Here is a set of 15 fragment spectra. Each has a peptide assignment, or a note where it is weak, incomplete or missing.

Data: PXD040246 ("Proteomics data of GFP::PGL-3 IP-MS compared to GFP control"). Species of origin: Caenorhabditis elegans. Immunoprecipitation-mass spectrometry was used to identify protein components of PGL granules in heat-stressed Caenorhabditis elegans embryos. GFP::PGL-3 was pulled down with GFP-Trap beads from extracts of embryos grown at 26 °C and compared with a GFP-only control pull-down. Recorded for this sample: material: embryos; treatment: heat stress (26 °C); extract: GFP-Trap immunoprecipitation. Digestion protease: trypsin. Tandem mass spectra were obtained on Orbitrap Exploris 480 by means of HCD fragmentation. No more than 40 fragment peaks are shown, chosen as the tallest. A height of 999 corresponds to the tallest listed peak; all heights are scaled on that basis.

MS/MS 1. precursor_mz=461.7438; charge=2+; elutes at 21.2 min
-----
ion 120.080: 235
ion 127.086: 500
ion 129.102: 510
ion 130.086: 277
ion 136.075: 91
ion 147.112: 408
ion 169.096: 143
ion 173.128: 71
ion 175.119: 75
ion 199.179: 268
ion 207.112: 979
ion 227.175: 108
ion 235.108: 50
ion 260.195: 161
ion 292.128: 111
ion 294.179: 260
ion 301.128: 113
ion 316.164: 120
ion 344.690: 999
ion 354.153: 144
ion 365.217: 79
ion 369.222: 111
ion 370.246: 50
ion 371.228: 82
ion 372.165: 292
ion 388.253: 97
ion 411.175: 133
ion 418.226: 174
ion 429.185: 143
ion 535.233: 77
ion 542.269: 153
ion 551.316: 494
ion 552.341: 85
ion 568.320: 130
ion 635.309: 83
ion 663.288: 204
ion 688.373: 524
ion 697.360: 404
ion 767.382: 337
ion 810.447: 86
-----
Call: SFHYQLK
Confidence: 99%
Fragment assignments:
Imm-F 120.080
y1-H2O 129.102
y1-NH3 130.086
Imm-Y 136.075
y1 147.112
a2 207.112
b2 235.108
y2 260.195
int(YQ) 292.128
int(HY) 301.128
y5²⁺ 344.690
b3-H2O 354.153
y3-H2O 370.246
y3-NH3 371.228
b3 372.165
y3 388.253
y6²⁺ 418.226
int(HYQ) 429.185
b4 535.233
int(HYQL) 542.269
y4 551.316
b5 663.288
y5 688.373

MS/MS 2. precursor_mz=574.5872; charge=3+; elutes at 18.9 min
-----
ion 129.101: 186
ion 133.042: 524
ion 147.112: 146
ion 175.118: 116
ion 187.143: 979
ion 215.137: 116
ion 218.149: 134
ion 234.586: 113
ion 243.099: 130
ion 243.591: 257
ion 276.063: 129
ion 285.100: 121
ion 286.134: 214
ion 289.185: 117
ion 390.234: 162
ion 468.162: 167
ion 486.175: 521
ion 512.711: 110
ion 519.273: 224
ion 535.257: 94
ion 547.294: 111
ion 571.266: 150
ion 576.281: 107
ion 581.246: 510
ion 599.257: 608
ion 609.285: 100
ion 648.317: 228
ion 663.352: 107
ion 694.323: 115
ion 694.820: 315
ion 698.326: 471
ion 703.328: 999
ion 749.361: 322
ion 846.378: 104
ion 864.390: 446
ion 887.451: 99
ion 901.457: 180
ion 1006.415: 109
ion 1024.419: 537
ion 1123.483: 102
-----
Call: HM[Oxidation]NSIVC[Carbamidomethyl]DTEETAAK
Confidence: 99%
Fragment assignments:
y1-H2O 129.101
Imm-C(cam) 133.042
y1 147.112
y2 218.149
b4-H2O²⁺ 234.586
b4²⁺ 243.591
int(C[Carbamidomethyl]D) 276.063
b2 285.100
y3 289.185
y4 390.234
b4-H2O 468.162
b4 486.175
y9²⁺ 512.711
y5 519.273
b5-CH4SO 535.257
a5 571.266
b5-H2O 581.246
b5 599.257
y6 648.317
b6 698.326
y7 749.361
y8-H2O 846.378
y8 864.390
y9-H2O 1006.415
y9 1024.419
y10 1123.483

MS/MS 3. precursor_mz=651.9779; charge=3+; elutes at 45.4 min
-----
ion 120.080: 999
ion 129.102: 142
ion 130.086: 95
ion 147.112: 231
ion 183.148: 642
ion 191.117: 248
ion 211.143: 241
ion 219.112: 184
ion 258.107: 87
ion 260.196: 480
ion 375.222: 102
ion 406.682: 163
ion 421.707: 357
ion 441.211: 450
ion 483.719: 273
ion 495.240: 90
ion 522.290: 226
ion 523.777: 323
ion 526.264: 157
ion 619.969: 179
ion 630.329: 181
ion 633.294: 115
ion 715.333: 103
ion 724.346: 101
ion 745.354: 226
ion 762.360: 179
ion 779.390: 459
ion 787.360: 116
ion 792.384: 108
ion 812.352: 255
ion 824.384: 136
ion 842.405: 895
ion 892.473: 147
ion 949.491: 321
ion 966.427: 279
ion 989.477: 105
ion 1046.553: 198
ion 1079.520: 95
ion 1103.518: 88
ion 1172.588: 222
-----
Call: AFVNSNAFNFPDQNNVR
Confidence: 90%
Fragment assignments:
Imm-F 120.080
a2 191.117
b2 219.112
y7²⁺ 421.707
y8²⁺ 495.240
y5 630.329
b6 633.294
y6 745.354
y7 842.405
y8 989.477
y9 1103.518

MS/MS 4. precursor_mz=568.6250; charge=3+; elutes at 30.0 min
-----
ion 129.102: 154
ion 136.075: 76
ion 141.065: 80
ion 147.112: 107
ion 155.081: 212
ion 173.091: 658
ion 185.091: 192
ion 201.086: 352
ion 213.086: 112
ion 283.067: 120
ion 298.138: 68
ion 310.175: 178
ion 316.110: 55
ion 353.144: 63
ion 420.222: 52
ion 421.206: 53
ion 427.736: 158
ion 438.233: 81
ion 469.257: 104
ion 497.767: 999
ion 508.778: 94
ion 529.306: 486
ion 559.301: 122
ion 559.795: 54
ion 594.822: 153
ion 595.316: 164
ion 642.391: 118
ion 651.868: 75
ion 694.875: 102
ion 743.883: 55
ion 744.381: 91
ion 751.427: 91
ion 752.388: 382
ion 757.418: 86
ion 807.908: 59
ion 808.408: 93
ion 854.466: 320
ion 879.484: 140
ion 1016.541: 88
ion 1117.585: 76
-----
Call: AEDSLATHQLTVQYK
Confidence: 99%
Fragment assignments:
y1-H2O 129.102
Imm-Y 136.075
y1 147.112
a2 173.091
b2 201.086
y2 310.175
b3 316.110
y3-H2O 420.222
y3-NH3 421.206
y3 438.233
y8²⁺ 508.778
y9²⁺ 559.301
y10²⁺ 594.822
y12²⁺ 694.875
y13-NH3²⁺ 743.883
y13-NH3²⁺ 13C 744.381
y6 751.427
y13²⁺ 752.388
y14-H2O²⁺ 807.908
y14-NH3²⁺ 808.408
y7 879.484
y8 1016.541
y9 1117.585

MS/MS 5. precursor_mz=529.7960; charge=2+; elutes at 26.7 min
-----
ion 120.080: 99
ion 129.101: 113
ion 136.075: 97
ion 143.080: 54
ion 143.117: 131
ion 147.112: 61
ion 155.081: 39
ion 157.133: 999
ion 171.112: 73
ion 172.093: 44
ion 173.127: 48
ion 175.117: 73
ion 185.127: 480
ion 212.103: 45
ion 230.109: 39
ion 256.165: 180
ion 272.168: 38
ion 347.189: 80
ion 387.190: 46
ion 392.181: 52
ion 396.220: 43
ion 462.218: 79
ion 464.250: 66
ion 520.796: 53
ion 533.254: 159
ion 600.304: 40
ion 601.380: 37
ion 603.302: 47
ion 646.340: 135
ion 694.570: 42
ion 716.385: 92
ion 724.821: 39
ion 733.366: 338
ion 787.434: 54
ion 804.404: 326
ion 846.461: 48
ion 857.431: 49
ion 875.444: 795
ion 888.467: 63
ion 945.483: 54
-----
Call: LGTADVQIGGK
Confidence: 90%
Fragment assignments:
y1-H2O 129.101
a2 143.117
y1 147.112
b2 171.112
y10-H2O²⁺ 464.250
p-H2O²⁺ 520.796
y7 716.385
y8 787.434
y9 888.467
y10 945.483

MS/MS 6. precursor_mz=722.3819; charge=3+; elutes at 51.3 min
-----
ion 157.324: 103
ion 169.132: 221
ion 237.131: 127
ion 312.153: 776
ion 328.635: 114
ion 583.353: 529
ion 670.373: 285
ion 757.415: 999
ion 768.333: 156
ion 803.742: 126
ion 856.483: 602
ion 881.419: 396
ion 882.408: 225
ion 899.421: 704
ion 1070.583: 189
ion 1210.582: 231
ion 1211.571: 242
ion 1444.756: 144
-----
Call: VHFGEESLPVDVVSSPLTPR
Confidence: 90%
Fragment assignments:
b2 237.131
int(PVD) 312.153
y5 583.353
y7 757.415
b7-H2O 768.333
y8 856.483
b8 899.421
y10 1070.583

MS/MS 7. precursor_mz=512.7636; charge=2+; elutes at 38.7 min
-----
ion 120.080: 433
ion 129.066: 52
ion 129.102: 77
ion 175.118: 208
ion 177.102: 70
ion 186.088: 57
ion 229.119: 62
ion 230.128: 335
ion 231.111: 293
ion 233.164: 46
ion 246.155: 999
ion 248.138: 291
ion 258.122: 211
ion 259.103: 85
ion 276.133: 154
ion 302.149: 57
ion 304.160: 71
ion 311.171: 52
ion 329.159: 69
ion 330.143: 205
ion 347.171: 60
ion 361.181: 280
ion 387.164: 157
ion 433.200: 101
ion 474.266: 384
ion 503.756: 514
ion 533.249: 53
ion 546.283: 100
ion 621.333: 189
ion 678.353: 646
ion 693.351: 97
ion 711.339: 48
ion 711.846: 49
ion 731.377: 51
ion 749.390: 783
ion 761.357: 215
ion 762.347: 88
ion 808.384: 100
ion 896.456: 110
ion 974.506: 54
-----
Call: QFAGFIDAR
Confidence: 99%
Fragment assignments:
Imm-F 120.080
int(AG) 129.066
y1 175.118
int(ID) 229.119
y2 246.155
a2 248.138
b2-H2O 258.122
b2-NH3 259.103
b2 276.133
y5²⁺ 311.171
b3-H2O 329.159
b3-NH3 330.143
b3 347.171
y3 361.181
b4-NH3 387.164
y4 474.266
p-H2O²⁺ 503.756
b5-H2O 533.249
y5 621.333
y6 678.353
y7-H2O 731.377
y7 749.390
b7-H2O 761.357
b7-NH3 762.347
y8 896.456

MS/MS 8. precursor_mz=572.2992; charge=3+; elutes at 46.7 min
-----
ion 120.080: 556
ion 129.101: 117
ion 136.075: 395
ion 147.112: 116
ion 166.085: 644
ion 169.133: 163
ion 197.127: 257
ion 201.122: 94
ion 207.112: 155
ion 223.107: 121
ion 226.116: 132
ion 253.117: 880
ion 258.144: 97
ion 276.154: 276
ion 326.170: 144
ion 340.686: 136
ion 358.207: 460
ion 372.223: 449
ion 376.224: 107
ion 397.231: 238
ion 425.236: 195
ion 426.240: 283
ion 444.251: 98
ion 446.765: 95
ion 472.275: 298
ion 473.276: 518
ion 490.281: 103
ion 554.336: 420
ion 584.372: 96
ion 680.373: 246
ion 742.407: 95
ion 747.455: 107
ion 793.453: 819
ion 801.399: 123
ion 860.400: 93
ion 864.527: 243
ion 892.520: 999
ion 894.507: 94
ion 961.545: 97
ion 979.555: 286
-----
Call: LSDFHM[Oxidation]LLEQIPQK
Confidence: 90%
Fragment assignments:
Imm-F 120.080
y1-H2O 129.101
y1 147.112
b2 201.122
y2-NH3 258.144
y3 372.223
y6 742.407
y13²⁺ 801.399
b7 860.400

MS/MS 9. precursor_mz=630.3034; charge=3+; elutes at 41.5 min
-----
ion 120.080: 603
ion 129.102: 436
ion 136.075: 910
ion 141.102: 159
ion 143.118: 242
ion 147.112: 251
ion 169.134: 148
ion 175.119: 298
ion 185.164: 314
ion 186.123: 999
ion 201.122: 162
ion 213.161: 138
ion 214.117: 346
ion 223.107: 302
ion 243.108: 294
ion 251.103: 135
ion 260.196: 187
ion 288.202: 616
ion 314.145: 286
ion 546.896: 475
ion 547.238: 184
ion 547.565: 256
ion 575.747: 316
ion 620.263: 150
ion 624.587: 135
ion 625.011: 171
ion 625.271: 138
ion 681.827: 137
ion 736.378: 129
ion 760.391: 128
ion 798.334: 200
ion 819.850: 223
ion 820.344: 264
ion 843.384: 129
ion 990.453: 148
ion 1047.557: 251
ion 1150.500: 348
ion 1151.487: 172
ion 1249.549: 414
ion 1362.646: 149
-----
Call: NVNQAIVC[Carbamidomethyl]FTSHDDLR
Confidence: 99%
Fragment assignments:
Imm-F 120.080
y1 175.119
a2 186.123
b2 214.117
y2 288.202
int(NQA) 314.145
y9²⁺ 575.747
y10²⁺ 625.271
y11²⁺ 681.827
y7 843.384
y8 990.453
y9 1150.500
y10 1249.549
y11 1362.646

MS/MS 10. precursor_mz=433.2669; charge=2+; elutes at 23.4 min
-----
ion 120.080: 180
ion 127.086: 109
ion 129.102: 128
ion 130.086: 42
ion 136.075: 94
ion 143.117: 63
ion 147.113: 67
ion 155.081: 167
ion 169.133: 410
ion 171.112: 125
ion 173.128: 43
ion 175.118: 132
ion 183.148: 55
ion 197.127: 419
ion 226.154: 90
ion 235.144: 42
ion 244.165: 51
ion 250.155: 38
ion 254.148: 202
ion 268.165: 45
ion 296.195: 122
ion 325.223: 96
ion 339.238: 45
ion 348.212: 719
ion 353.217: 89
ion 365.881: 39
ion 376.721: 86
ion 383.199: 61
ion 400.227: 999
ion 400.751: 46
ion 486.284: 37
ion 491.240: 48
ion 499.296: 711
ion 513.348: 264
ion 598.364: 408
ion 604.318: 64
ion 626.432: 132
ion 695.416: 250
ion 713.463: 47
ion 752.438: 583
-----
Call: IGPVVPQR
Confidence: 99%
Fragment assignments:
int(GP-CO) 127.086
a2 143.117
int(GP) 155.081
int(PV-CO) 169.133
b2 171.112
y1 175.118
int(PV) 197.127
y4²⁺ 250.155
int(GPV) 254.148
b3 268.165
int(PVV) 296.195
y6²⁺ 348.212
int(GPVV) 353.217
y7²⁺ 376.721
y3-NH3 383.199
y3 400.227
y4 499.296
y5 598.364
y6 695.416
y7 752.438

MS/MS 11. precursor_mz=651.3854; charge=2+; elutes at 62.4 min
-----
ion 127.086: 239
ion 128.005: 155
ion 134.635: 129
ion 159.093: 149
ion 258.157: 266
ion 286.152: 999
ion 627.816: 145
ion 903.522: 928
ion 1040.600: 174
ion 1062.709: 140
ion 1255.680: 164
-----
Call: VWIPLATAFVGK
Confidence: 60%
Fragment assignments:
Imm-W 159.093
a2 258.157
b2 286.152
y9 903.522

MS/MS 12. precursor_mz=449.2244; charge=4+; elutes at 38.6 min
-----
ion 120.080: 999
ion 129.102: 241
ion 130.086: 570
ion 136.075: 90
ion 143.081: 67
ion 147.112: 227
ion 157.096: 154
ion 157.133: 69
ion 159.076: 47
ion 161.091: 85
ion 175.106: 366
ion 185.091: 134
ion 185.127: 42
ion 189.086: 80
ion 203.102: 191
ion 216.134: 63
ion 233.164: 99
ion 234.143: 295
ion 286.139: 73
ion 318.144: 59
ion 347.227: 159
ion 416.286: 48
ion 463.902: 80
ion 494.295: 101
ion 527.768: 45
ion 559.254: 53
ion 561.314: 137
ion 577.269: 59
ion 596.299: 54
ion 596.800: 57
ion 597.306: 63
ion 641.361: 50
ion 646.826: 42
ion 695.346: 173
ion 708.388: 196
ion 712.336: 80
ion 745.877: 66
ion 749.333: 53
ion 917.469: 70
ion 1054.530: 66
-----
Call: TTTTPTHHFEFFLSK
Confidence: 90%
Fragment assignments:
Imm-F 120.080
y1-H2O 129.102
y1-NH3 130.086
y1 147.112
a2 175.106
b2-H2O 185.091
b2 203.102
y2-H2O 216.134
y2 234.143
b3-H2O 286.139
y3 347.227
y11³⁺ 463.902
y4 494.295
y8²⁺ 527.768
b10²⁺ 577.269
y9²⁺ 596.299
y9²⁺ 13C 596.800
y9²⁺ 13C2 597.306
y5 641.361
y10²⁺ 646.826
y11²⁺ 695.346
y12²⁺ 745.877
int(PTHHFE) 749.333
y7 917.469
y8 1054.530

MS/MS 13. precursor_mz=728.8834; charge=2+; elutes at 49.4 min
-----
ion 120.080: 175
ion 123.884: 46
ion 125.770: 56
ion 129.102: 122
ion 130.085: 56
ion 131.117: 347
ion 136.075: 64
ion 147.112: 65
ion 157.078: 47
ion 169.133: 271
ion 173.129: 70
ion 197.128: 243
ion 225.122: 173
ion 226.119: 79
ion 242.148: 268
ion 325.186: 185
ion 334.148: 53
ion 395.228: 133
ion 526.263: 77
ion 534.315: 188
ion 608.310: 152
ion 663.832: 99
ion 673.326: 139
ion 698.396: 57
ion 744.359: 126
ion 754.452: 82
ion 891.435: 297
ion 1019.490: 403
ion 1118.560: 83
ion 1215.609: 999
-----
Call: LQPVQFAFYSTR
Confidence: 99%
Fragment assignments:
Imm-F 120.080
Imm-Y 136.075
int(PV-CO) 169.133
int(PV) 197.128
b2-NH3 225.122
int(QP) 226.119
b2 242.148
int(QPV) 325.186
y4 526.263
y10²⁺ 608.310
y11-NH3²⁺ 663.832
y5 673.326
y6 744.359
y7 891.435
y8 1019.490
y9 1118.560
y10 1215.609

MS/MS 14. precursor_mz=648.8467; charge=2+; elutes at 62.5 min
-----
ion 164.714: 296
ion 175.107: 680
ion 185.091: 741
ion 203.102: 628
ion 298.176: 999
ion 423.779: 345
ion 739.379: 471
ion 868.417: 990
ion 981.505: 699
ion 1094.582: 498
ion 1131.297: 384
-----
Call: TTLIESLFNMK
Confidence: 90%
Fragment assignments:
a2 175.107
b2-H2O 185.091
b2 203.102
b3-H2O 298.176
y6 739.379
y7 868.417
y8 981.505
y9 1094.582

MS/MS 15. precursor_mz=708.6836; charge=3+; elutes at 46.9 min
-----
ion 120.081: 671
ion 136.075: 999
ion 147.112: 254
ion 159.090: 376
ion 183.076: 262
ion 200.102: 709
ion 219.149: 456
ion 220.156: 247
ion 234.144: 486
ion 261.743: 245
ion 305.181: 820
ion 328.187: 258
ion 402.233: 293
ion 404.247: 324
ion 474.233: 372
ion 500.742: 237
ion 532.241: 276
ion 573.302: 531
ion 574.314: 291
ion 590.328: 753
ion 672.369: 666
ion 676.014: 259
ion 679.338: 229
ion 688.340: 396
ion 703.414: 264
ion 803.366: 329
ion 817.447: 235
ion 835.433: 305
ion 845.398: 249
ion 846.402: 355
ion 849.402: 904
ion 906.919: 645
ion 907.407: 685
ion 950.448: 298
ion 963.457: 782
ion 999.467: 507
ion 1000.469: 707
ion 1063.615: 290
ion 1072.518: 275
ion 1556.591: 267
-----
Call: VPYNVVYDQDNNIWVASK
Confidence: 99%
Fragment assignments:
Imm-Y 136.075
y1 147.112
Imm-W 159.090
y2 234.144
y3 305.181
y4 404.247
b4 474.233
b5 573.302
y5 590.328
b6 672.369
y6 703.414
y7 817.447
b7 835.433
b8 950.448